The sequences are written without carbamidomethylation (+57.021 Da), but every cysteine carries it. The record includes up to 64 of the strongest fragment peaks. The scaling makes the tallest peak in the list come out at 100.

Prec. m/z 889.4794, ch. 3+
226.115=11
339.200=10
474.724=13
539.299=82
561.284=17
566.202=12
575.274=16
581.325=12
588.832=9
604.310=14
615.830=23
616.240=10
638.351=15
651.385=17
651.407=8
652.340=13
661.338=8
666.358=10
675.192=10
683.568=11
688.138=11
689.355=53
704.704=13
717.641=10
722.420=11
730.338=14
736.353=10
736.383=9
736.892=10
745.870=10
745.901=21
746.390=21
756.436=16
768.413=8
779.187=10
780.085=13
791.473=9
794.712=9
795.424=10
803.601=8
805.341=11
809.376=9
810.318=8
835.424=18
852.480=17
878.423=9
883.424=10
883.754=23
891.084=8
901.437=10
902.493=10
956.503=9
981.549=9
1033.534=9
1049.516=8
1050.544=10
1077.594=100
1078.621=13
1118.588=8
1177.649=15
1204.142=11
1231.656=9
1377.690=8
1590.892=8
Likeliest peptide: LFPSQYVDVASLGLVPQLTGGTLYK
Assignment confidence: high
Alternatives: none in contention
Formula: C125H196N28O36
Error: -7.6 ppm
Intensity explained: 31%
Backbone bonds with an ion: 9 of 24
Protein's organism: Homo sapiens
Order taken from the database: L1-Y6, D8-V9, A10-G13, P16-Q17, L18-T19, G21-K25
Identified fragments: 581.325 y5 | 638.351 y6 | 852.480 y8 | 1077.594 y10 | 539.299 y10^2 | 588.832 y11^2 | 736.353 b6 | 835.424 b7 | 1049.516 b9 | 1377.690 b13 | 339.200 PQL internal

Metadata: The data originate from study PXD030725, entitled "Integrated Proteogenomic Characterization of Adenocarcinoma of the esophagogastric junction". Species sampled: Homo sapiens. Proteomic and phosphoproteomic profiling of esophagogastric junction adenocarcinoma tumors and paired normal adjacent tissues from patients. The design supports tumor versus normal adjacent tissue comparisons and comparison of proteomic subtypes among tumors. Conditions of this sample: material: esophagogastric junction tissue. Proteolysis: trypsin. Mass spectrometer used: autoflex.